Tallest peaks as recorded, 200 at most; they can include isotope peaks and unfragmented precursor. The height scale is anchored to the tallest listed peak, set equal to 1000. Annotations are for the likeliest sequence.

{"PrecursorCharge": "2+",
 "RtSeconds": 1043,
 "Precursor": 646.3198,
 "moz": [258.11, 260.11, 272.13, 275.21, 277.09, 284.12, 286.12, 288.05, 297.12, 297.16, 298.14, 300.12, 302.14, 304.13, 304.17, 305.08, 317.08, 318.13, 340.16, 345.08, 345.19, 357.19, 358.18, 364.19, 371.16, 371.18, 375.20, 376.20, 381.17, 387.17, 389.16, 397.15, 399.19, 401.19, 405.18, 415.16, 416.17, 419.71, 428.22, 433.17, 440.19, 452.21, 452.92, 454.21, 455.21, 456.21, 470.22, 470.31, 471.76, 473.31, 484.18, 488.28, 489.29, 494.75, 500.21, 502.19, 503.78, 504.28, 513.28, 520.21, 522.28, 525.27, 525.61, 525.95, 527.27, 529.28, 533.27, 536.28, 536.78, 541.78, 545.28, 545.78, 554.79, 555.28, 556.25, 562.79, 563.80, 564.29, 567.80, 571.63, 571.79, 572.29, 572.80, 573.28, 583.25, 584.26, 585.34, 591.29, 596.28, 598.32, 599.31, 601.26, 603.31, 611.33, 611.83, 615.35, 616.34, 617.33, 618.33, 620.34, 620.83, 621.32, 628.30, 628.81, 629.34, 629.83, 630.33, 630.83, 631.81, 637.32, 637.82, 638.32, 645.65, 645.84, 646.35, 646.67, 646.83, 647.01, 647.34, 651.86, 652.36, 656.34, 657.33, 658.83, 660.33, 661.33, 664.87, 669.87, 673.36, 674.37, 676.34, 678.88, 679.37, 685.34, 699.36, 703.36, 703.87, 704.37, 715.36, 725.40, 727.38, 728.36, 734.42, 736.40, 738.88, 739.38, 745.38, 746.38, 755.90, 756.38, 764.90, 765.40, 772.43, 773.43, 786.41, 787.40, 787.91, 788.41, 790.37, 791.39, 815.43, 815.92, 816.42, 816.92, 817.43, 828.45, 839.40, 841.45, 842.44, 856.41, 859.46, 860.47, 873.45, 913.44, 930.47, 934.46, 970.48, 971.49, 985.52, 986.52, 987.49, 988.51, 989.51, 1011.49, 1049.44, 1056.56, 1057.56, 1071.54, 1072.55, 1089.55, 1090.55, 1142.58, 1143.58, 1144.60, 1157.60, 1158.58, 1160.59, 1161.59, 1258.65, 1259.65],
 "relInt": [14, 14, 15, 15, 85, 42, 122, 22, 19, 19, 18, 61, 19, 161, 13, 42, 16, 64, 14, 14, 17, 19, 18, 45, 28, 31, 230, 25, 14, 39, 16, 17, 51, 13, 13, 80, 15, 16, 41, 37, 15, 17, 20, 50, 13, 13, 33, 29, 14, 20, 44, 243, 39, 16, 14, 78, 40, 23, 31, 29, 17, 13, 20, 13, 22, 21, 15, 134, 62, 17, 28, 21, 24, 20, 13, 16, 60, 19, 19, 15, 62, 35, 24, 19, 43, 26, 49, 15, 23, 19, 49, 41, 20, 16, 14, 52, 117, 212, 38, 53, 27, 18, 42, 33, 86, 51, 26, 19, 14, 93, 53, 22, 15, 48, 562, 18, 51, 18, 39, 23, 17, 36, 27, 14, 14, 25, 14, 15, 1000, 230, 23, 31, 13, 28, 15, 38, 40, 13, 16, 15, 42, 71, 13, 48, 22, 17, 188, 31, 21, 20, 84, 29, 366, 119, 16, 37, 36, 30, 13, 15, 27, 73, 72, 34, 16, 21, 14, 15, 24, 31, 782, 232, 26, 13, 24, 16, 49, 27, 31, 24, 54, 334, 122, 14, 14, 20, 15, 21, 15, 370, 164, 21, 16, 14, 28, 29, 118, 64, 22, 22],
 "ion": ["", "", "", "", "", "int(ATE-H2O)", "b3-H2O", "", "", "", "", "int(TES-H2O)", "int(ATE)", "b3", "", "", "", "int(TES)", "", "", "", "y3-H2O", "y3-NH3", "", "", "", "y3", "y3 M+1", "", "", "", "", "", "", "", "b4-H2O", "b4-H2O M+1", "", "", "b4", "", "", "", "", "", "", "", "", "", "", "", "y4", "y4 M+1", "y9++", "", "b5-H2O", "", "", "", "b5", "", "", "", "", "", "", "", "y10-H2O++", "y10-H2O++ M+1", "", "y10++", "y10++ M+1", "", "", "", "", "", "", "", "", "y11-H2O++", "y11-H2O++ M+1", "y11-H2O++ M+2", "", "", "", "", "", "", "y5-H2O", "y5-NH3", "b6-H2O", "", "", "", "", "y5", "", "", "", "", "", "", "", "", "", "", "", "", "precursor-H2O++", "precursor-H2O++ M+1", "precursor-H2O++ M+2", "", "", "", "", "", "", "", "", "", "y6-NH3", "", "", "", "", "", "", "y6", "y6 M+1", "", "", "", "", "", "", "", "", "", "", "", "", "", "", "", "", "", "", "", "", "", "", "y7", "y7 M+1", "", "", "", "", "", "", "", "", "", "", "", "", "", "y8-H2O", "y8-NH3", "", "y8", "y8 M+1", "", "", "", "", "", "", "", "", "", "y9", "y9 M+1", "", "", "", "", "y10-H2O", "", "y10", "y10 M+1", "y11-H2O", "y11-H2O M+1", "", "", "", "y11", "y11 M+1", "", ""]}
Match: MATESVGQLEAR
How sure: firm
Molecular formula: C52H90N16O20S
Theoretical neutral mass: 1290.6238 Da
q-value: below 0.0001
Protein match: Dipeptidyl-peptidase (MXAN_2498, Q1D9F6)
Protein positions: 506-517
Species: Myxococcus xanthus
Stretches of unproven order: E10-R12

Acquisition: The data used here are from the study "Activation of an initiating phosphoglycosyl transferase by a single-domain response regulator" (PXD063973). The specimen is from Myxococcus xanthus DK 1622. The sample: strain: DK1622 background; material: cells. Enzyme used for proteolysis: trypsin. Peptides were fragmented with HCD and the spectra were recorded on Orbitrap Exploris 480.